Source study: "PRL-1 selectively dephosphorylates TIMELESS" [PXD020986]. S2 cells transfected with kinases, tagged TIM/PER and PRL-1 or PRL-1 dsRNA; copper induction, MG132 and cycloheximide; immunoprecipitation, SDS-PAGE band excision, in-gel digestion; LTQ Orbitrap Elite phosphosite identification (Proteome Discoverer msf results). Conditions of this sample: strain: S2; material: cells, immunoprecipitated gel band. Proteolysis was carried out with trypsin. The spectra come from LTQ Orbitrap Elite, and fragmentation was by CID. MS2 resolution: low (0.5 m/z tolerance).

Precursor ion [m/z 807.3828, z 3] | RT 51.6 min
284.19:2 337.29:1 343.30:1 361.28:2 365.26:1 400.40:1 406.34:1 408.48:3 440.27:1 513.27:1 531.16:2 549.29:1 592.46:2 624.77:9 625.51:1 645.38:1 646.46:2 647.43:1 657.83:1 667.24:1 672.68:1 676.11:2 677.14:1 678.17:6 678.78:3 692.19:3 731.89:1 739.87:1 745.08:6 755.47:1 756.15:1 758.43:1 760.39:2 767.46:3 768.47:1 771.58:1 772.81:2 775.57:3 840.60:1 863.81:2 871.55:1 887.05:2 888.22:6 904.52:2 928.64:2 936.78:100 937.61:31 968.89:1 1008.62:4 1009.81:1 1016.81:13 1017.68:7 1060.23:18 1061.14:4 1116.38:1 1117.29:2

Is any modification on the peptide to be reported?
Yes - carbamidomethylation on C5 and carbamidomethylation on C19.

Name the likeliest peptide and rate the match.
- STLSC[Carbamidomethyl]PPQAQGLYLHPFDC[Carbamidomethyl]TK, 99%

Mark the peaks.
408.48,y3
624.77,y16+++
678.17,y17+++
745.08,y19+++
767.46,y6
768.47,y6 isotope
775.57,y13++
888.22,y15++
904.52,y7
936.78,y16++
1016.81,y17++
1060.23,y18++

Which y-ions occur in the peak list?
y3, y6, y7, y13, y15, y16, y17, y18 and y19.

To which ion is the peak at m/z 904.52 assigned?
The ion at m/z 904.52 is y7, corresponding to the last 7 residues (HPFDCTK), charge 1+.

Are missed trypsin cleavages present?
Missed sites: 0.

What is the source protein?
Tequila, isoform G (teq, Q9VSU2), residues 517 to 537 (shared; other genes: 1).